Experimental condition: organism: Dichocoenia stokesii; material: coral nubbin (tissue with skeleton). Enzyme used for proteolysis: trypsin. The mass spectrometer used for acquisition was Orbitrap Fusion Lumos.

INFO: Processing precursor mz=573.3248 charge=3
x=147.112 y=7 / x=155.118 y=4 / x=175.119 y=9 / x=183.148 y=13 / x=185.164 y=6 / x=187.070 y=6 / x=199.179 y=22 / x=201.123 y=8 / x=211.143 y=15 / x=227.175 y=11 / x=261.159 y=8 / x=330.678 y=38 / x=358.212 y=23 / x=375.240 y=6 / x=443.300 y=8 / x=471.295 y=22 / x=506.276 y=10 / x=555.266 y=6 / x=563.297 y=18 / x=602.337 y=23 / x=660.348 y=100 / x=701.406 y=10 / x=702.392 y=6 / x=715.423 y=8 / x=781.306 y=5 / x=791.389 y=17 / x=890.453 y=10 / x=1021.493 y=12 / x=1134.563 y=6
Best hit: ILPIFIMVMPGMISR - 0.99
Molecular formula: C80H136N18O17S3 | Matched intensity: 84% | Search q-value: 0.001 | Neutral mass: 1716.953 Da
Identified fragments: y1 at 175.119, internal LP-28 at 183.148, a2 at 199.179, internal IS at 201.123, internal LP at 211.143, b2 at 227.175, internal IF at 261.159, y6^2+ at 330.678, y3-17 at 358.212, internal LPIF at 471.295, y4 at 506.276, y5 at 563.297, internal PIFIM at 602.337, y6 at 660.348, internal PIFIMV at 701.406, y7 at 791.389, y8 at 890.453, y9 at 1021.493